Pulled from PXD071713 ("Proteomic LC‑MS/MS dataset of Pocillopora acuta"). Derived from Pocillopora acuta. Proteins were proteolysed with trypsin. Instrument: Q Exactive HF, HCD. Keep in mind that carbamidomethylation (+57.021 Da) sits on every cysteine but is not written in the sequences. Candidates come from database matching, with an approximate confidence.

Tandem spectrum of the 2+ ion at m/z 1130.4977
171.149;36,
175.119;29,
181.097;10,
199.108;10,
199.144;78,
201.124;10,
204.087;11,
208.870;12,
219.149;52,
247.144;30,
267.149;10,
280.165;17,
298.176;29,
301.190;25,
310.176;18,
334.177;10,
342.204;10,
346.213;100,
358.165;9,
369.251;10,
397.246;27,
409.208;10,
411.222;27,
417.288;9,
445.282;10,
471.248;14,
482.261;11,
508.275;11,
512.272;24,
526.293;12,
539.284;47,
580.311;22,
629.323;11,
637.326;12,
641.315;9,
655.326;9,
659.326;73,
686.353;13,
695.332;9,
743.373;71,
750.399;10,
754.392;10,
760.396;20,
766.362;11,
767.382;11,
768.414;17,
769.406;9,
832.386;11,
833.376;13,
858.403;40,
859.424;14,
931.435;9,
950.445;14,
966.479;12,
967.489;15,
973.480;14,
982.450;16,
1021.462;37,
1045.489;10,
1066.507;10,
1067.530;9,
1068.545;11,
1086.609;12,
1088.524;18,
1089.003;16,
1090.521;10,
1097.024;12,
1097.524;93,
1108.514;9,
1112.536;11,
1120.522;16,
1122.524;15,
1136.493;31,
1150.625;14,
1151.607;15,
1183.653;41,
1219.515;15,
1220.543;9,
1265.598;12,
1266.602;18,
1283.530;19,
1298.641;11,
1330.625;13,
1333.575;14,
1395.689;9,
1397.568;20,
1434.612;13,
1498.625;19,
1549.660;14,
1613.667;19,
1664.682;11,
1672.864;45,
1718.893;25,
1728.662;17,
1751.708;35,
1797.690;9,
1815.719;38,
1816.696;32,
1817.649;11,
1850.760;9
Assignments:
310.176: y2
411.222: y3
482.261: y4
539.284: y5
686.353: y6
743.373: y7
858.403: y8
1021.462: y9
1136.493: y10
1283.530: y11
1397.568: y12
1498.625: y13
1728.662: y15
1815.719: y16
199.144: b2
346.213: b3
445.282: b4
1333.575: y12-CH4SO
1434.612: y13-CH4SO
1664.682: y15-CH4SO
1751.708: y16-CH4SO
1797.690: y16-H2O
629.323: b6-H2O
171.149: a2
417.288: a4
334.177: internal FVS
Leading candidate: VVFVSDDTNM[Oxidation]DYDGFGATYK
Certainty: 0.90
Lower-ranked matches: none
Modifications: oxidation on M10 | Elemental formula: C100H142N22O36S | Explained intensity: 37% | Backbone bonds with an ion: 16 of 19 | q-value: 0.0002